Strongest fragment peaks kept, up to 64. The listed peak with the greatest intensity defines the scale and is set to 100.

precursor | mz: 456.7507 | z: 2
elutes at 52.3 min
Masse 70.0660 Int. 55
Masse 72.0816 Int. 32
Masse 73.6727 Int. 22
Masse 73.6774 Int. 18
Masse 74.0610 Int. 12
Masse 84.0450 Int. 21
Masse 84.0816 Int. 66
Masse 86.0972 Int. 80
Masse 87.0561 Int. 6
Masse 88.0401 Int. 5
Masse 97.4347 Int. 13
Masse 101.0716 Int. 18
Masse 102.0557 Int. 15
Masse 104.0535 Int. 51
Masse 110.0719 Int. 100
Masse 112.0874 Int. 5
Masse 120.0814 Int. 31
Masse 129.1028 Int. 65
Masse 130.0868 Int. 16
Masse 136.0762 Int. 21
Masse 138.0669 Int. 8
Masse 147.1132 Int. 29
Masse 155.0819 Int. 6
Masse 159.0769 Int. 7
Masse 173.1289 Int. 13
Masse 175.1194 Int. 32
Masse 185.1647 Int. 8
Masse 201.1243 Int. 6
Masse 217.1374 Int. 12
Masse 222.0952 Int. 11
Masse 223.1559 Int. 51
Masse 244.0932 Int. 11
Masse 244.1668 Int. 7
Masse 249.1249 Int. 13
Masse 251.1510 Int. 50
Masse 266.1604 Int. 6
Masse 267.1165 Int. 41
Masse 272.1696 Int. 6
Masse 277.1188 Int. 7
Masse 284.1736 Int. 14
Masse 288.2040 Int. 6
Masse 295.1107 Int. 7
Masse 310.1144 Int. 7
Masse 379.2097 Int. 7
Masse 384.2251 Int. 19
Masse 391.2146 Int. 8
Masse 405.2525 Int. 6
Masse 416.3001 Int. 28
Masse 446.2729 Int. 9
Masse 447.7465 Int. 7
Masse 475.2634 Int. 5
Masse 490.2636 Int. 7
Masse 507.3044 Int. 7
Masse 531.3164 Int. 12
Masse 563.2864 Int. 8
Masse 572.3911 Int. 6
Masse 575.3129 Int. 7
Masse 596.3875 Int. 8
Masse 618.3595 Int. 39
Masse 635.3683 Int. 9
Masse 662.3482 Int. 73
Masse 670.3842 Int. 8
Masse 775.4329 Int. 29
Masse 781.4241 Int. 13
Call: HLSEASIR
Conf.: very strong
Modifications: none; Mass error: +4.8 ppm; Matched intensity: 37%; Protein: A-kinase anchoring protein 17A (Akap17a, A0AAA9WW07); Position in protein: 318-325; Organism: Mus musculus; Precursor neutral mass: 911.487 Da; Order not shown by the fragments: A5-S6
Identified fragments:
ion	m/z
immonium E-H2O	84.0450
immonium L/I	86.0972
immonium E	102.0557
immonium H	110.0719
immonium R-NH3	112.0874
y1	175.1194
a2	223.1559
b2	251.1510
y2	288.2040
y4	446.2729
precursor-H2O^2	447.7465
y5	575.3129
y6	662.3482
y7	775.4329

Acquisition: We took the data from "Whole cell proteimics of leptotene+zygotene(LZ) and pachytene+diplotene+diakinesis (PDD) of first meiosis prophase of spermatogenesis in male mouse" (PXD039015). Sample organism: Mus musculus. The peptides come from proteins digested with trypsin. Instrument = Q Exactive Plus; fragmentation = HCD.